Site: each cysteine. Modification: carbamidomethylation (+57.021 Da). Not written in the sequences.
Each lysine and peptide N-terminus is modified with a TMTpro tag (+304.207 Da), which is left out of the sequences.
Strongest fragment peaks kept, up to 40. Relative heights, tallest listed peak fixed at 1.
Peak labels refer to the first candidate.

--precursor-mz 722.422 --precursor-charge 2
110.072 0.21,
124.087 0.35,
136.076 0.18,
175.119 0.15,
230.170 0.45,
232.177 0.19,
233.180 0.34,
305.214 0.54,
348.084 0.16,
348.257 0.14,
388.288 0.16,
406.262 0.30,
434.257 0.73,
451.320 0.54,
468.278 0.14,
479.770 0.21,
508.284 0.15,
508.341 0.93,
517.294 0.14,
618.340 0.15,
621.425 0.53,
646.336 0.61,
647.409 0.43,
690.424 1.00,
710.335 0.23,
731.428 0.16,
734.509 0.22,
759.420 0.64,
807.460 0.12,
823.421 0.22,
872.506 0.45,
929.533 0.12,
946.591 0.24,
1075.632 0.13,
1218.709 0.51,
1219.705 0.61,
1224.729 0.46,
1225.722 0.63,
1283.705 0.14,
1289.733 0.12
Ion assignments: {"451.320": "y1", "508.341": "y2", "621.425": "y3", "734.509": "y4", "434.257": "b1", "710.335": "b3", "823.421": "b4", "946.591": "y6-CH4SO", "517.294": "b2-CH4SO", "646.336": "b3-CH4SO", "759.420": "b4-CH4SO", "872.506": "b5-CH4SO", "406.262": "a1", "690.424": "parent-CH4SO++", "305.214": "tag ion"}
Proposed peptides:
  EM(+15.99)ELLGK	99%
Mods: oxidation on M2; Theoretical neutral mass: 1442.8300 Da; Matched intensity: 53%; Cleavages seen: 5 of 6; Protein match: Autophagy-related protein 16-1 (ATG16L1, Q676U5); Position in protein: 484-490; Order not fixed by the main ion series: M2-E3

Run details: Derived from Homo sapiens. HEK293 cells treated, heat-challenged (IMPRINTS-CETSA), soluble proteins digested, TMT16-labelled, pooled and fractionated offline; fractions analysed by LC-MS/MS on a Q Exactive. Sample conditions: strain: HEK293; material: cells; fraction: 8. Proteins were cut into peptides with trypsin. Fragmentation was carried out by HCD, with Q Exactive as the instrument.